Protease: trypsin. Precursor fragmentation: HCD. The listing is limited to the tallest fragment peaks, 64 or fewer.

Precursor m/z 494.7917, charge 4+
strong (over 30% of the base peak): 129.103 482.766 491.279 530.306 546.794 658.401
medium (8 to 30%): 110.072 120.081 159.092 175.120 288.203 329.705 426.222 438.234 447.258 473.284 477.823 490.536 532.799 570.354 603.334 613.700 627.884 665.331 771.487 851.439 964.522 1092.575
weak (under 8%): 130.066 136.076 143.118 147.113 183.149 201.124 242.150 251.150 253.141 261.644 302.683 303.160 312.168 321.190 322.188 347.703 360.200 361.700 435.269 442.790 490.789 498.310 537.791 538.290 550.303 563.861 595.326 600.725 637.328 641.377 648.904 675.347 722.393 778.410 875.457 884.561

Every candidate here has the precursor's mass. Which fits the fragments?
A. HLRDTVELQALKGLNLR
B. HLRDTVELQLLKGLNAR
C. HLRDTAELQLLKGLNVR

Best fit: B
Match counts for b and y ions: 17 for A, 23 for B and 6 for C.

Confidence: 0.99
Assignments: 530.306: y5 | 546.794: b9++ | 658.401: y6 | 482.766: b8++ | 426.222: b7++ | 603.334: b10++ | 110.072: immonium H | 613.700: y16+++ | 851.439: b7 | 771.487: y7 | 964.522: b8 | 329.705: y6++ | 1092.575: b9 | 175.120: y1 | 490.536: precursor-NH3++++ | 473.284: y4 | 627.884: y11++ | 360.200: y3 | 261.644: b4++ | 490.789: precursor-NH3++++ M+1 | 312.168: b5++ | 201.124: int. TV | 442.790: y8++ | 498.310: y9-NH3++ | 722.393: b6 | 538.290: b9-H2O++ M+1 | 251.150: b2 | 884.561: y8 | 321.190: y6-NH3++ | 361.700: b6++ | 242.150: int. LQ | 537.791: b9-H2O++ | 641.377: y6-NH3 | 303.160: b5-H2O++